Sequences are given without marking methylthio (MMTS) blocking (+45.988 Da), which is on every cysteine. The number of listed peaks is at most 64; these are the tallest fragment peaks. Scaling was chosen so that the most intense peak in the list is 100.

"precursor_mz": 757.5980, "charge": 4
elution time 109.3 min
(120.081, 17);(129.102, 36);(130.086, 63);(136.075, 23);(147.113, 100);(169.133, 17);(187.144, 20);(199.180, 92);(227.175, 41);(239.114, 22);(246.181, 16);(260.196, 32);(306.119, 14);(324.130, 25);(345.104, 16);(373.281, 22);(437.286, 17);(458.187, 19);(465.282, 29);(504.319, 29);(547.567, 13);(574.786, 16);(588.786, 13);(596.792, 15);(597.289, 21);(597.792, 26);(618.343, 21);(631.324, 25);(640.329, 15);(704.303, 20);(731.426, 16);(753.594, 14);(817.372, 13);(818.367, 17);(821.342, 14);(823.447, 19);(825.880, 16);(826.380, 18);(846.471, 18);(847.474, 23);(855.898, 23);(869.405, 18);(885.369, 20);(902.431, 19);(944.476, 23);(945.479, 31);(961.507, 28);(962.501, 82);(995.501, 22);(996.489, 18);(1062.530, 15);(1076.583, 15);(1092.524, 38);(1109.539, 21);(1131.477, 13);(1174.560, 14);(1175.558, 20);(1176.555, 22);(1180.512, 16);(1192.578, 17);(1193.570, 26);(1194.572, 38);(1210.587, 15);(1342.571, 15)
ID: EGHVVCYLEQLGTQQPVESDISGEVVK with a calcium ion in place of two protons (+37.947 Da) (unlocalised)
Probability: 0.40
Neutral mass: 3026.363 Da
What each peak is: 129.10 -> y1-H2O; 130.09 -> y1-NH3; 136.08 -> imm(Y); 147.11 -> y1; 246.18 -> y2; 306.12 -> b3-H2O; 324.13 -> b3; 618.34 -> y6; 731.43 -> y7; 821.34 -> b14 2+; 885.37 -> b15 2+; 1062.53 -> y10

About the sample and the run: The sample was obtained from Marchantia polymorpha. Peptides were produced with trypsin as the protease. Fragmentation by HCD; spectra measured on Orbitrap Exploris 480.